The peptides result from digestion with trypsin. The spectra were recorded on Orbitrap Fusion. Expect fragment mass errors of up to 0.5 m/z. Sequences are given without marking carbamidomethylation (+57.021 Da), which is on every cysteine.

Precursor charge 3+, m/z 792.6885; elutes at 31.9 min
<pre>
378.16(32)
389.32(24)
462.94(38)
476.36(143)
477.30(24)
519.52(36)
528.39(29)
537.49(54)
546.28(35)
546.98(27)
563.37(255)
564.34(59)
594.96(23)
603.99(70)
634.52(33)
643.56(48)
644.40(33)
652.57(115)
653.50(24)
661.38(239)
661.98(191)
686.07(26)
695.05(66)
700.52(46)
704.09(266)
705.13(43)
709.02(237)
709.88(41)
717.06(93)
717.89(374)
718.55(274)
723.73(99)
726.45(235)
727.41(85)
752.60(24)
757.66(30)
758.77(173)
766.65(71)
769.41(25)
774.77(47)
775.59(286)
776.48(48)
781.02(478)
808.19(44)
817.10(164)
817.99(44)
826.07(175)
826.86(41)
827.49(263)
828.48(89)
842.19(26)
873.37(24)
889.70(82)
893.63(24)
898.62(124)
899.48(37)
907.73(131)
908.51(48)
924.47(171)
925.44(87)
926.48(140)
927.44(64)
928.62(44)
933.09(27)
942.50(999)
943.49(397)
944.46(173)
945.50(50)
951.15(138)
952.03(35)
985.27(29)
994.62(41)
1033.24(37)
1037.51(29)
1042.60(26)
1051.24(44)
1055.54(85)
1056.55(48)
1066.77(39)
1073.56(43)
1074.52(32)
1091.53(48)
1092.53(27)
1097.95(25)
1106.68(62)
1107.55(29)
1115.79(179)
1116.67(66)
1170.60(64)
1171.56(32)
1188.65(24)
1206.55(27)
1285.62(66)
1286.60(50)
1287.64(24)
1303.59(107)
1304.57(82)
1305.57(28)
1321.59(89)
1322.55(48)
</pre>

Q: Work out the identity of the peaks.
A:
389.32 → y3 +LEK
476.36 → y4 +S
563.37 → y5 +S
726.45 → y6 +Y
827.49 → y7 +T
942.50 → y8 +D
1055.54 → y9 +I
1170.60 → y10 +D
1285.62 → y11 +D
717.06 → y12^2 +F
873.37 → b7
1091.53 → b9 +AF
1206.55 → b10 +D
1321.59 → b11 +D
661.38 → b11^2
717.89 → b12^2 +I
775.59 → b13^2 +D
826.07 → b14^2 +T
907.73 → b15^2 +Y
951.15 → b16^2 +S
994.62 → b17^2 +S
924.47 → y8-H2O
769.41 → b6-NH3
926.48 → b8-H2O
1073.56 → b9-H2O
1303.59 → b11-H2O
709.02 → b12-H2O^2
817.10 → b14-H2O^2
898.62 → b15-H2O^2
1115.79 → b19^2 or y19-NH3^2
477.30 → y4 13C
564.34 → y5 13C
727.41 → y6 13C
828.48 → y7 13C
943.49 → y8 13C
1056.55 → y9 13C
1092.53 → b9 13C
1171.56 → y10 13C
1286.60 → y11 13C
1304.57 → b11-H2O 13C
1322.55 → b11 13C

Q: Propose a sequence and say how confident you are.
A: EDYLHQSAFDDIDTYSSLEK
Match confidence: 0.99

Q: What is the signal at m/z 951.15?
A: m/z: 951.15 | Ion: b16^2 | Description: the first 16 residues (EDYLHQSAFDDIDTYS), charge 2+

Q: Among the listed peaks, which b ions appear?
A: b7, b9, b10, b11, b12, b13, b14, b15, b16 and b17.

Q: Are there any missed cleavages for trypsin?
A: None were missed.